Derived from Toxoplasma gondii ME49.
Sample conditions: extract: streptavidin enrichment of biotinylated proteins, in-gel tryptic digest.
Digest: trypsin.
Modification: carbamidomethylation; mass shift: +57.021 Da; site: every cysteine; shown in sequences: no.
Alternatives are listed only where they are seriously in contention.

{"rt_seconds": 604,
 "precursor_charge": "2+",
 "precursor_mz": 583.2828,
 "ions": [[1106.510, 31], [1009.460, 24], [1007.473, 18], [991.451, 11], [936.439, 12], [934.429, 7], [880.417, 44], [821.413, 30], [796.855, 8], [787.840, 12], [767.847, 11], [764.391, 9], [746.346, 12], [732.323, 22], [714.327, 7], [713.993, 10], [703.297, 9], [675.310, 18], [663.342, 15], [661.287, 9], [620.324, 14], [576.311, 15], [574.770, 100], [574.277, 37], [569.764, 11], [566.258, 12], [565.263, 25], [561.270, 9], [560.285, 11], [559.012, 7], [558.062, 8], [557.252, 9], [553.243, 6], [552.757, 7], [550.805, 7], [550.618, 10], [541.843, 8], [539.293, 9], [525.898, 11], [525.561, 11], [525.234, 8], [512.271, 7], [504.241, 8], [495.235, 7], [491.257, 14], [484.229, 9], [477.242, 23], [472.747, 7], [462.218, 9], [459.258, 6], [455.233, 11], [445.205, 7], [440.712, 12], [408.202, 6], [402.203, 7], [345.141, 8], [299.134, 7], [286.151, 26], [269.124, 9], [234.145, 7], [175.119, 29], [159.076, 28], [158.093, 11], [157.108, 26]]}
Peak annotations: 175.12: y1, 491.26: y5, 880.42: y8, 440.71: y8^2, 1009.46: y9, 286.15: b2, 675.31: b5, 746.35: b6, 934.43: b8, 991.45: b9, 157.11: y1-18, 158.09: y1-17, 269.12: b2-17, 574.28: p-18^2, 574.77: p-17^2
Suggested sequence: REPYEATSGR (0.99)
PTMs: none | Molecular formula: C48H76N16O18 | Calculated mass: 1164.5523 Da | Share of listed intensity explained: 40% | Bonds covered: 6 of 9 | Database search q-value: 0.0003 | Measured neutral mass: 1164.551 Da